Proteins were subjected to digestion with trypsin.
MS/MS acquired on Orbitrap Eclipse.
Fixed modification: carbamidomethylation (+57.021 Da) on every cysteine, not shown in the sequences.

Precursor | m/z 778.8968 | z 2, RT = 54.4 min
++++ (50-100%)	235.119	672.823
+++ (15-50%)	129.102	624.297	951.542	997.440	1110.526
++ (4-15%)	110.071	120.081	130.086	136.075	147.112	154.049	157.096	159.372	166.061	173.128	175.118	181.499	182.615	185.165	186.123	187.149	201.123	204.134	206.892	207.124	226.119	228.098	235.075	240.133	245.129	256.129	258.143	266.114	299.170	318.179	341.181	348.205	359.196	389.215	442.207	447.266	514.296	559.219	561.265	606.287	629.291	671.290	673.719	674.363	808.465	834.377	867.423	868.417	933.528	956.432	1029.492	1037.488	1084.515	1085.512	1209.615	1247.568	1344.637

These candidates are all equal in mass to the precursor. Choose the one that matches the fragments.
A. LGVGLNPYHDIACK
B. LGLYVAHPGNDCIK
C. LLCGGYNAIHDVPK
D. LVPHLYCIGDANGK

Result: D, LVPHLYCIGDANGK. Compare the matched b and y ions: 2 for A, 3 for B, 1 for C and 13 for D.

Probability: 99%
Annotation:
- H immonium, 110.071
- y1-H2O, 129.102
- y1-NH3, 130.086
- Y immonium, 136.075
- y1, 147.112
- a2, 185.165
- y2-H2O, 186.123
- y2, 204.134
- internal PH-CO, 207.124
- internal PH, 235.119
- y3, 318.179
- internal PHL, 348.205
- y4, 389.215
- b4, 447.266
- y6, 561.265
- y11++, 624.297
- y12++, 672.823
- y8, 834.377
- y9, 997.440
- y10, 1110.526
- y11, 1247.568
- y12, 1344.637